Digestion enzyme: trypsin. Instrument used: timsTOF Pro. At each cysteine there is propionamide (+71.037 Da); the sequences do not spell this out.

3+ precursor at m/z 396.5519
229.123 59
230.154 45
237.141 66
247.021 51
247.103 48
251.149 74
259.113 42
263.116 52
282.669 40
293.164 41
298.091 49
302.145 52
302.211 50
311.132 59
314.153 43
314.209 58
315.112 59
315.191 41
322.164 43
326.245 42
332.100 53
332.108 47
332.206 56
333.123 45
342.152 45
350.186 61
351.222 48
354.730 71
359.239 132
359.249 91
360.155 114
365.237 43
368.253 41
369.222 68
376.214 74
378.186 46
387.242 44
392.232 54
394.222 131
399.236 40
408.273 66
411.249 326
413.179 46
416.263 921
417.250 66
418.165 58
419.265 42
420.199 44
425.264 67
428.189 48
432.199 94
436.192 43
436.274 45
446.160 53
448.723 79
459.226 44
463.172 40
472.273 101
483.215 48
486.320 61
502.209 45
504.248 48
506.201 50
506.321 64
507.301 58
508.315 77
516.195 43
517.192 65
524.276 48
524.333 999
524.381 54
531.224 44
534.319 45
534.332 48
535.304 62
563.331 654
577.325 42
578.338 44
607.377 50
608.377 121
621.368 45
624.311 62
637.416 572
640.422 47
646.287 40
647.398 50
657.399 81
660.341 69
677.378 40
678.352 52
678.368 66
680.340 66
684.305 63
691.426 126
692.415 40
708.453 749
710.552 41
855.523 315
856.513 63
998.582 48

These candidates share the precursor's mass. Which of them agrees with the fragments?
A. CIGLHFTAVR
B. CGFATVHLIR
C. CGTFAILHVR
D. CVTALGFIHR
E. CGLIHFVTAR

C (CGTFAILHVR). Matched b and y ions per candidate: 1 for A, 2 for B, 8 for C, 2 for D and 1 for E.

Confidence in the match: 99%
Ion assignments: y4 at 524.33; y6 at 708.45; y5 at 637.42; y3 at 411.25; y7 at 855.52; y3-17 at 394.22; y6-17 at 691.43; b8-18^2+ at 448.72; y6^2+ at 354.73; y4-18 at 506.32; b3-18 at 315.11; y9^2+ at 507.30; b3 at 333.12